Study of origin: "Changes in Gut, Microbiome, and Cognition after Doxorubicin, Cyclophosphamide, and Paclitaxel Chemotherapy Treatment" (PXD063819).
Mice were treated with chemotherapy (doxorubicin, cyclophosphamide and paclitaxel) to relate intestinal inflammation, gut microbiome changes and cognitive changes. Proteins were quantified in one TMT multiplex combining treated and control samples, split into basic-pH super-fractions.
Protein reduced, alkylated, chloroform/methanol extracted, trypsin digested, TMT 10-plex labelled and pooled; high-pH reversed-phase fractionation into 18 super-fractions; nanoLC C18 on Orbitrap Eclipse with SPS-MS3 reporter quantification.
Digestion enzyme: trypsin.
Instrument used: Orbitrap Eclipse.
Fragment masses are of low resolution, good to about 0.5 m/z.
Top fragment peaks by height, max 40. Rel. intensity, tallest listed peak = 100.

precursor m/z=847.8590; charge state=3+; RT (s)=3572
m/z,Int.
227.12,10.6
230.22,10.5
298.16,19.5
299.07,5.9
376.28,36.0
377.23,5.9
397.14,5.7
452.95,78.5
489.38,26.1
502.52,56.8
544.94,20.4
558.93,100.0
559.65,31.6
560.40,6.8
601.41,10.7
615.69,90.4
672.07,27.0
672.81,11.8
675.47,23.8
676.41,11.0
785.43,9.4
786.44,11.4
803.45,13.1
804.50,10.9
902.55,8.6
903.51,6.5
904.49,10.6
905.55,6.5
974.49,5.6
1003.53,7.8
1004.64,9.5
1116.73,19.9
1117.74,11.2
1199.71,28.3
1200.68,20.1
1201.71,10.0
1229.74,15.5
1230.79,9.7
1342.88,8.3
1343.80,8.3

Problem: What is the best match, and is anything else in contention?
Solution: [+229.1629]-TK[+229.1629]TDVLILPEAVQWIK[+229.1629]
Estimated confidence: high, 99%
Close rivals: none in contention

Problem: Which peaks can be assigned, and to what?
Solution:
558.93	b6++
615.69	b7++
452.95	b4++
502.52	b5++
376.28	y1+
1199.71	y8+
672.07	b8++
489.38	y2+
675.47	y3+
1200.68	y8+ isotope
1116.73	b6+
1229.74	b7+
803.45	y4+
786.44	y4-NH3+
1117.74	b6+ isotope
676.41	y3+ isotope
904.49	b4+
1230.79	b7+ isotope
785.43	b10++ or y4-H2O+
902.55	y5+
1343.80	b8+ isotope
1342.88	b8+
1003.53	b5+
905.55	b4+ isotope
377.23	y1+ isotope

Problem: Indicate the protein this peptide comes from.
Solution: Endoplasmic reticulum aminopeptidase 1 (Erap1, Q9EQH2), residues 573 to 588.

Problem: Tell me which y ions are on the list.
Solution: y1, y2, y3, y4, y5 and y8.